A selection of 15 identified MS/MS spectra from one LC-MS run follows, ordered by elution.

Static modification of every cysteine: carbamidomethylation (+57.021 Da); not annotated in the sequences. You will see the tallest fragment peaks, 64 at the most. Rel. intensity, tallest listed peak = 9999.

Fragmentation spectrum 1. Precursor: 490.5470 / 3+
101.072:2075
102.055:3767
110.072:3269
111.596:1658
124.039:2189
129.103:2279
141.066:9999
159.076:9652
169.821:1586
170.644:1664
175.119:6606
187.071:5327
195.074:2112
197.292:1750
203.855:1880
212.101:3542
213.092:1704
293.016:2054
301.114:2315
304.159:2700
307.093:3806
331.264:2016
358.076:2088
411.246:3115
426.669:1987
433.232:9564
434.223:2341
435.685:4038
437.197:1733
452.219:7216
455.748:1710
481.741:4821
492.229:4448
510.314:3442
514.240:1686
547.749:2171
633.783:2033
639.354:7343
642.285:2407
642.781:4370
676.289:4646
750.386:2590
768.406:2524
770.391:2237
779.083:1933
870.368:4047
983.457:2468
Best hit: GEDGQLGHGDAEER
How sure: fairly confident
Calculated monoisotopic mass: 1468.6179 Da
Annotated peaks:
101.07: imm. Q
102.06: imm. E
110.07: imm. H
159.08: a2
175.12: y1
187.07: b2
301.11: int. DGQ
304.16: y2
435.69: y8^2+
492.23: y9^2+
547.75: y10-NH3^2+
642.29: y12^2+
676.29: y6
870.37: y8
983.46: y9

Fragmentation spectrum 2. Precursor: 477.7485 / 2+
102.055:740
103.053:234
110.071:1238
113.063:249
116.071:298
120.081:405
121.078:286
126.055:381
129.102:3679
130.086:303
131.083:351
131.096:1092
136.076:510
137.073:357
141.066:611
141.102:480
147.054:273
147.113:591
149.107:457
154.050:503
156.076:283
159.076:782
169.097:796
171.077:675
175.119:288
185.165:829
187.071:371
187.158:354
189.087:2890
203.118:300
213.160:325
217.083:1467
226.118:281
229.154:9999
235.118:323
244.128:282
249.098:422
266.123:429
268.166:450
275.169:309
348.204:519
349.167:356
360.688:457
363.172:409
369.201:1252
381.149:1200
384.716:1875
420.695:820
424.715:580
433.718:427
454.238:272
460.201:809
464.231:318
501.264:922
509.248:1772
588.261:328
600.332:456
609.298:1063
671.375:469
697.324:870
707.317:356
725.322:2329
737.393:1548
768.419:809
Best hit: GEPAVPEGAK
How sure: fairly confident
Calculated monoisotopic mass: 953.4818 Da
Annotated peaks:
102.06: imm. E
129.10: y1-H2O
130.09: y1-NH3
147.11: y1
159.08: a2
187.07: b2
275.17: y3
384.72: y8^2+
454.24: b5
501.26: y5
600.33: y6
671.38: y7
768.42: y8

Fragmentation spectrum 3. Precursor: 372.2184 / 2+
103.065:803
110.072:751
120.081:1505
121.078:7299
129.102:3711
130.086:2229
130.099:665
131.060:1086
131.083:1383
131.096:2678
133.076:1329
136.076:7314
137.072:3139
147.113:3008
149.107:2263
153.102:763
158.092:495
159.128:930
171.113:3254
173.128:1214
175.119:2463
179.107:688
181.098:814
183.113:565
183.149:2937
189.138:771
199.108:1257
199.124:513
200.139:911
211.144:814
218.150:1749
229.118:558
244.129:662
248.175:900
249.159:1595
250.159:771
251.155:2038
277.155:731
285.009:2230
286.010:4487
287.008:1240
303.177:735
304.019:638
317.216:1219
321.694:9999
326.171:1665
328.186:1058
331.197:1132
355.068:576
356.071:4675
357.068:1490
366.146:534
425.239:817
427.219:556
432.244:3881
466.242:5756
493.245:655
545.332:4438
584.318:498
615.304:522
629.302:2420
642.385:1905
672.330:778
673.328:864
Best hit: TPIDVAK
How sure: fairly confident
Alternatives: TPLDVAK (doubtful)
Calculated monoisotopic mass: 742.4225 Da
Annotated peaks under the best match:
129.10: y1-H2O
130.09: y1-NH3
147.11: y1
171.11: a2
181.10: b2-H2O
199.11: b2
200.14: y2-H2O
218.15: y2
317.22: y3
321.69: y6^2+
326.17: int. PID
328.19: int. IDV
425.24: int. PIDV
427.22: b4
432.24: y4
545.33: y5
642.39: y6

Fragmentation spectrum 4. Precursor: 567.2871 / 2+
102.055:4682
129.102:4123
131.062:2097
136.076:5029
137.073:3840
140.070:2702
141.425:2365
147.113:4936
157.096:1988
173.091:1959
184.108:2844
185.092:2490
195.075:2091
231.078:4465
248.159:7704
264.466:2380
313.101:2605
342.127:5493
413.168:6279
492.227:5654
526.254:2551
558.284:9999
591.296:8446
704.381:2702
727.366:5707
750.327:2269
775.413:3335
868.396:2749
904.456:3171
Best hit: QTEAIVDETK
How sure: confident
Calculated monoisotopic mass: 1132.5612 Da
Annotated peaks:
102.06: imm. E
129.10: y1-H2O
147.11: y1
248.16: y2
342.13: b3-NH3
413.17: b4-NH3
492.23: y4
558.28: parent-H2O^2+
591.30: y5
704.38: y6
775.41: y7
868.40: b8-H2O
904.46: y8

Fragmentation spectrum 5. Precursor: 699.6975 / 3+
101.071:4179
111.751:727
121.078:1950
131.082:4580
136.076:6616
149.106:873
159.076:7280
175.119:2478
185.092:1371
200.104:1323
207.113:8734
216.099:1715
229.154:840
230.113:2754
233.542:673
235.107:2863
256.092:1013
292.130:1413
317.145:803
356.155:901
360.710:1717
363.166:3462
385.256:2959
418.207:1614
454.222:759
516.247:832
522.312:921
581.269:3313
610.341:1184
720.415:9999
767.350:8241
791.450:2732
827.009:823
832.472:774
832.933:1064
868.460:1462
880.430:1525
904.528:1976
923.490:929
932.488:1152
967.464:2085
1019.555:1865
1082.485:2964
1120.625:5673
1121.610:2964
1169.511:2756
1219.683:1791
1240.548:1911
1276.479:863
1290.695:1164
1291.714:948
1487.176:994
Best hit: AYQAASNTAVTDLAPTHPIR
How sure: confident
Calculated monoisotopic mass: 2096.0651 Da
Annotated peaks:
101.07: imm. Q
131.08: int. AS-CO
136.08: imm. Y
159.08: int. AS
175.12: y1
200.10: int. QA
207.11: a2
216.10: int. NT
230.11: int. AAS
235.11: b2
292.13: int. YQ
360.71: y6^2+
363.17: b3
385.26: y3
522.31: y4
610.34: y11^2+
720.42: y6
791.45: y7
904.53: y8
923.49: y18-NH3^2+
1019.56: y9
1120.63: y10
1219.68: y11
1290.70: y12

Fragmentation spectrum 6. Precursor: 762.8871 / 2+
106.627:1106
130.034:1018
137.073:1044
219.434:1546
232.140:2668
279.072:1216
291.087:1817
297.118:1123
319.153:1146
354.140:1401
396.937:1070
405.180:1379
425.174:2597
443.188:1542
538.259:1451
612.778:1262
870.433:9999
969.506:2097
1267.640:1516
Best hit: EQGGAIVPISPEDGR
How sure: fairly confident
Calculated monoisotopic mass: 1523.7580 Da
Annotated peaks:
232.14: y2
297.12: b3-H2O
354.14: b4-H2O
425.17: b5-H2O
443.19: b5
538.26: b6-H2O
870.43: y8
969.51: y9
1267.64: y13

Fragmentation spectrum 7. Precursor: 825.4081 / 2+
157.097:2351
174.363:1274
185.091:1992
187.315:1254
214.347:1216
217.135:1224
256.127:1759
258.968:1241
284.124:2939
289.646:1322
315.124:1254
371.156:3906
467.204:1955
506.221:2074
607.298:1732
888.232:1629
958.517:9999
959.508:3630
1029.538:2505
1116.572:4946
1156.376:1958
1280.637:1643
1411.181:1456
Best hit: SPADYSAPVNFQTPR
How sure: fairly confident
Calculated monoisotopic mass: 1648.7845 Da
Annotated peaks:
157.10: a2
185.09: b2
256.13: b3
284.12: int. PAD
371.16: b4
958.52: y8
1029.54: y9
1116.57: y10

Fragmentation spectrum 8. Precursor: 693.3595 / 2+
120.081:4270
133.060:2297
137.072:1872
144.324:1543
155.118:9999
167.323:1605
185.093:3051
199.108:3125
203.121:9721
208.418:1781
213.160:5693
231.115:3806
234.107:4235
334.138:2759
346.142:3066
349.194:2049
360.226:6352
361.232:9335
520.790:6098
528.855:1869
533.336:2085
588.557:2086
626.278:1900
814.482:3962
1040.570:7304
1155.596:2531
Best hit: VMDPENLNLNVK
How sure: fairly confident
Calculated monoisotopic mass: 1384.7021 Da
Annotated peaks:
203.12: a2
231.12: b2
346.14: b3
360.23: y3
520.79: y9^2+
814.48: y7
1040.57: y9
1155.60: y10

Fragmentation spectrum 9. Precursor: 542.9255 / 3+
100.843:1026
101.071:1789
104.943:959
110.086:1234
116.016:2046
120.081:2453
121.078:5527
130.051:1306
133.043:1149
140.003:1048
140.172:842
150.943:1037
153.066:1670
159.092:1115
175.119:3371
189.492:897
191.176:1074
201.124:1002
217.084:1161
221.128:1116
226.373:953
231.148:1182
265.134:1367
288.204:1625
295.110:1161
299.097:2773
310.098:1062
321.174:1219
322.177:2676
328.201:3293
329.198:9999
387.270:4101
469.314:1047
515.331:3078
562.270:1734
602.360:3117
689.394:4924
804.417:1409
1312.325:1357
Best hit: LPM(ox)FGCTDSSQVLR
How sure: confident
Calculated monoisotopic mass: 1625.7542 Da
Annotated peaks:
101.07: imm. Q
120.08: imm. F
133.04: imm. C(cam)
175.12: y1
288.20: y2
387.27: y3
515.33: y4
562.27: b5
602.36: y5
689.39: y6
804.42: y7

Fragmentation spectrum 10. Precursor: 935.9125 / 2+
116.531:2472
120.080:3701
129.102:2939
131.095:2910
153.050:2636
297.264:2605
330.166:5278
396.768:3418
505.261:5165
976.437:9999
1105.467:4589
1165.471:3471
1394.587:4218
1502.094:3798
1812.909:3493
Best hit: TDIFSAMEGGNQDGAETK
How sure: fairly confident
Calculated monoisotopic mass: 1869.8051 Da
Annotated peaks:
120.08: imm. F
129.10: y1-H2O
330.17: b3
505.26: y5
976.44: y10
1105.47: y11
1394.59: y14

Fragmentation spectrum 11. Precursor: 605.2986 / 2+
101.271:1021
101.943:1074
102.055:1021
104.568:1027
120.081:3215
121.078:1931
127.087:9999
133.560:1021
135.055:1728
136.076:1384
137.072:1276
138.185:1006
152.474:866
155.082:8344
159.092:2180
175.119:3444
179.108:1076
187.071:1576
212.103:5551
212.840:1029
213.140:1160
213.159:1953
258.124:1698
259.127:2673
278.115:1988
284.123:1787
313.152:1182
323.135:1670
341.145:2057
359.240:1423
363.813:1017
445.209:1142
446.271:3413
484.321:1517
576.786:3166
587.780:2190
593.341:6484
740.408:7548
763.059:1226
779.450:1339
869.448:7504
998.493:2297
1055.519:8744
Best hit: GPGEEFFSAIR
How sure: confident
Calculated monoisotopic mass: 1208.5826 Da
Annotated peaks:
102.06: imm. E
120.08: imm. F
127.09: a2
137.07: b2-H2O
155.08: b2
175.12: y1
187.07: int. GE
212.10: b3
284.12: int. PGE
313.15: a4
323.14: b4-H2O
341.15: b4
359.24: y3
446.27: y4
576.79: y10^2+
593.34: y5
740.41: y6
869.45: y7
998.49: y8
1055.52: y9

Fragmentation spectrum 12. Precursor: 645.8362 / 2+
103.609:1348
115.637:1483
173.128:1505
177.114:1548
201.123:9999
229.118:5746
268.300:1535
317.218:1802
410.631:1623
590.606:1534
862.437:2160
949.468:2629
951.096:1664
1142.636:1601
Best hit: DLLSGEMVEAVK
How sure: fairly confident
Calculated monoisotopic mass: 1289.6537 Da
Annotated peaks:
201.12: a2
229.12: b2
317.22: y3
862.44: y8
949.47: y9

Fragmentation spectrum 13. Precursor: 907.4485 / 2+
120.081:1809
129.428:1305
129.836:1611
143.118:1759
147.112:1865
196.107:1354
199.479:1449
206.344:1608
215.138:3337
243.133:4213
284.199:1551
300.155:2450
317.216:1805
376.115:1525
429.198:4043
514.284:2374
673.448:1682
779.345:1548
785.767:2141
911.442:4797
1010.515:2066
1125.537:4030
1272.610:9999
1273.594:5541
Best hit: IEEGIFDVSNETYGIK
How sure: confident
Calculated monoisotopic mass: 1812.8782 Da
Annotated peaks:
120.08: imm. F
147.11: y1
215.14: a2
243.13: b2
300.16: int. EGI
317.22: y3
429.20: b4
911.44: y8
1010.52: y9
1125.54: y10
1272.61: y11

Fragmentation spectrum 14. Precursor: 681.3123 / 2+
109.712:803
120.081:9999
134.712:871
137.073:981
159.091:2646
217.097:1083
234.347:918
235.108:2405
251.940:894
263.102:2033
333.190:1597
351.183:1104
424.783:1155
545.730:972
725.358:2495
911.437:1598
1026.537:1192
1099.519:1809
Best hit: FDSTWSGTFWK
How sure: fairly confident
Calculated monoisotopic mass: 1360.6088 Da
Annotated peaks:
120.08: imm. F
159.09: imm. W
235.11: a2
263.10: b2
333.19: y2
725.36: y6
911.44: y7
1099.52: y9

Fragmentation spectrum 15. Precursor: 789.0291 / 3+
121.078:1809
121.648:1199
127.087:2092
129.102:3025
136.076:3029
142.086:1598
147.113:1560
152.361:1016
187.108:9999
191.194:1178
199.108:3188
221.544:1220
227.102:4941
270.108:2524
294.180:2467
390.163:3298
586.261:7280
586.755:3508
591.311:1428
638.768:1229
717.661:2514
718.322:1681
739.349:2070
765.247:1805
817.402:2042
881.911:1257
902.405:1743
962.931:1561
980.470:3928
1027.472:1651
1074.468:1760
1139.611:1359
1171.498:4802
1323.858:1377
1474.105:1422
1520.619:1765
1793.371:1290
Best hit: DVPEYLKGEYPGDYGCDIFK
How sure: fairly confident
Calculated monoisotopic mass: 2364.0620 Da
Annotated peaks:
129.10: y1-H2O
136.08: imm. Y
147.11: y1
187.11: a2
199.11: int. PE-CO
227.10: int. PE
270.11: int. PGD
294.18: y2
390.16: int. PEY
586.26: y10^2+
717.66: y18^3+
739.35: y6
902.41: y7
962.93: y16^2+
1027.47: y17^2+
1074.47: y9
1171.50: y10
1520.62: y13

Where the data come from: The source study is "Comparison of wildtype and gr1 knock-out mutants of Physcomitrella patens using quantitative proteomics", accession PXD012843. Organism of origin: Physcomitrium patens. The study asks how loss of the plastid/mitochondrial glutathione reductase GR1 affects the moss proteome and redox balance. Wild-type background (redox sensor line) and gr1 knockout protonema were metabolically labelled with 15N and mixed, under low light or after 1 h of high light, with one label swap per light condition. Experimental condition: material: protonema; treatment: low light; mixed genotypes: wild type background (plastid roGFP2 sensor line) and gr1 knockout. Proteins were cut into peptides with trypsin. Acquisition: HCD on Q Exactive.